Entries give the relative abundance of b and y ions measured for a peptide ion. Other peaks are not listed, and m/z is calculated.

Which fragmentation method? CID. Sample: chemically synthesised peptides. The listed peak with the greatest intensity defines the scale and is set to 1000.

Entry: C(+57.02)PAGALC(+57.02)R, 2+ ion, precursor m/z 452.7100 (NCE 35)
  175.1190 120 "y(1)"
  258.0907 170 "b(2)"
  260.1390 10 "y(4)++"
  288.6497 10 "y(5)++"
  324.1683 90 "y(6)++"
  329.1278 590 "b(3)"
  335.1496 240 "y(2)"
  372.6947 440 "y(7)++"
  386.1493 90 "b(4)"
  448.2337 280 "y(3)"
  519.2708 260 "y(4)"
  570.2704 70 "b(6)"
  576.2922 1000 "y(5)"
  647.3293 750 "y(6)"
  730.3011 50 "b(7)"
  744.3821 80 "y(7)"

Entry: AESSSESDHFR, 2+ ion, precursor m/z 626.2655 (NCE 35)
  201.0870 70 "b(2)"
  288.1190 53 "b(3)"
  322.1874 140 "y(2)"
  439.1936 70 "y(7)++"
  459.2463 228 "y(3)"
  482.7096 158 "y(8)++"
  526.2256 1000 "y(9)++"
  539.2096 35 "b(10)++"
  574.2732 123 "y(4)"
  591.2256 158 "b(6)"
  661.3052 368 "y(5)"
  790.3478 211 "y(6)"
  793.2846 70 "b(8)"
  877.3799 316 "y(7)"
  930.3436 105 "b(9)"
  964.4119 140 "y(8)"
  1051.4440 281 "y(9)"
  1077.4120 105 "b(10)"

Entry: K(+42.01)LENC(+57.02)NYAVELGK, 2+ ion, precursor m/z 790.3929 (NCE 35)
  284.1969 230 "b(2)"
  317.2183 220 "y(3)"
  413.2395 230 "b(3)"
  446.2609 590 "y(4)"
  447.2400 50 "y(8)++"
  482.7133 20 "b(7)++"
  518.2318 30 "b(8)++"
  527.2824 110 "b(4)"
  545.3293 280 "y(5)"
  567.7661 30 "b(9)++"
  584.2768 30 "y(10)++"
  616.3665 310 "y(6)"
  632.2874 20 "b(10)++"
  648.7981 20 "y(11)++"
  687.3130 110 "b(5)"
  688.8294 20 "b(11)++"
  705.3401 30 "y(12)++"
  717.3401 10 "b(12)++"
  779.4298 150 "y(7)"
  801.3560 30 "b(6)"
  893.4727 260 "y(8)"
  964.4193 130 "b(7)"
  1035.4564 120 "b(8)"
  1053.5034 360 "y(9)"
  1134.5248 350 "b(9)"
  1167.5463 690 "y(10)"
  1263.5674 190 "b(10)"
  1296.5889 1000 "y(11)"
  1376.6515 220 "b(11)"
  1409.6730 70 "y(12)"
  1433.6730 40 "b(12)"

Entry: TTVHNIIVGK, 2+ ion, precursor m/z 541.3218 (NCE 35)
  203.1026 50 "b(2)"
  204.1343 230 "y(2)"
  303.2027 260 "y(3)"
  390.7400 550 "y(7)++"
  416.2867 130 "y(4)"
  439.2299 150 "b(4)"
  440.2742 1000 "y(8)++"
  490.7980 190 "y(9)++"
  529.3708 100 "y(5)"
  553.2729 50 "b(5)"
  643.4138 460 "y(6)"
  666.3569 150 "b(6)"
  779.4410 210 "b(7)"
  780.4727 680 "y(7)"
  878.5094 280 "b(8)"
  879.5411 330 "y(8)"
  935.5309 70 "b(9)"

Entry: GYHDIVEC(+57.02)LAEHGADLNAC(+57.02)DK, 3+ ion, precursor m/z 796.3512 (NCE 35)
  262.1397 27 "y(2)"
  343.1689 27 "b(6)++"
  358.1510 122 "b(3)"
  360.6709 14 "y(6)++"
  422.1704 68 "y(3)"
  453.7029 27 "y(8)++"
  473.1779 230 "b(4)"
  482.2137 27 "y(9)++"
  487.7055 41 "b(8)++"
  493.2075 95 "y(4)"
  544.2475 41 "b(9)++"
  550.7431 270 "y(10)++"
  579.7661 27 "b(10)++"
  586.2620 257 "b(5)"
  607.2504 122 "y(5)"
  615.2644 54 "y(11)++"
  650.7830 135 "y(12)++"
  685.3304 203 "b(6)"
  707.3250 95 "y(13)++"
  712.8168 122 "b(12)++"
  720.3345 351 "y(6)"
  741.3275 149 "b(13)++"
  776.8461 108 "b(14)++"
  787.3403 635 "y(14)++"
  814.3730 95 "b(7)"
  834.3596 230 "b(15)++"
  835.3615 189 "y(7)"
  851.8616 392 "y(15)++"
  890.9016 95 "b(16)++"
  901.3958 703 "y(16)++"
  906.3986 135 "y(8)"
  947.9230 27 "b(17)++"
  957.9379 594 "y(17)++"
  963.4200 446 "y(9)"
  974.4036 81 "b(8)"
  983.4416 176 "b(18)++"
  1015.4513 1000 "y(18)++"
  1063.4569 95 "b(19)++"
  1083.9808 135 "y(19)++"
  1087.4877 95 "b(9)"
  1100.4789 149 "y(10)"
  1120.9705 68 "b(20)++"
  1158.5248 68 "b(10)"
  1165.5125 27 "y(20)++"
  1229.5215 54 "y(11)"
  1287.5674 108 "b(11)"
  1300.5586 54 "y(12)"
  1413.6427 27 "y(13)"

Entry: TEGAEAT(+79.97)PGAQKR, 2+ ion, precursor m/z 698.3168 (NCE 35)
  288.1190 20 "b(3)"
  328.6956 10 "y(6)++"
  359.1561 10 "b(4)"
  431.2725 20 "y(3)"
  488.1987 20 "b(5)"
  502.3096 20 "y(4)"
  554.7610 30 "y(10)++"
  559.2358 30 "b(6)"
  583.2717 230 "y(11)++"
  611.2610 10 "b(12)++"
  647.7930 20 "y(12)++"
  656.3839 1000 "y(6)"
  740.2498 50 "b(7)"
  837.3026 50 "b(8)"
  908.4349 80 "y(8)"
  1037.4775 10 "y(9)"
  1165.5361 10 "y(11)"
  1221.5148 10 "b(12)"

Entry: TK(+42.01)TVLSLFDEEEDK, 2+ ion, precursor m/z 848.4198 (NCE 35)
  262.1397 20 "y(2)"
  272.1605 130 "b(2)"
  373.2082 170 "b(3)"
  391.1823 40 "y(3)"
  472.2766 80 "b(4)"
  520.2249 80 "y(4)"
  585.3607 130 "b(5)"
  649.2675 90 "y(5)"
  672.3926 70 "b(6)"
  712.8432 20 "y(12)++"
  764.2945 330 "y(6)"
  785.4767 50 "b(7)"
  797.8960 20 "y(13)++"
  911.3629 560 "y(7)"
  932.5452 50 "b(8)"
  1024.4469 360 "y(8)"
  1047.5721 50 "b(9)"
  1111.4790 1000 "y(9)"
  1176.6146 40 "b(10)"
  1224.5630 640 "y(10)"
  1305.6572 50 "b(11)"
  1323.6315 290 "y(11)"
  1424.6791 620 "y(12)"
  1434.6998 40 "b(12)"
  1549.7268 60 "b(13)"

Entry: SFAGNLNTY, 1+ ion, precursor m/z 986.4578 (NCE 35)
  306.1448 12 "b(3)"
  363.1663 48 "b(4)"
  397.1718 48 "y(3)"
  477.2092 133 "b(5)"
  510.2558 120 "y(4)"
  590.2933 771 "b(6)"
  624.2988 120 "y(5)"
  681.3203 181 "y(6)"
  704.3362 446 "b(7)"
  752.3574 940 "y(7)"
  805.3839 1000 "b(8)"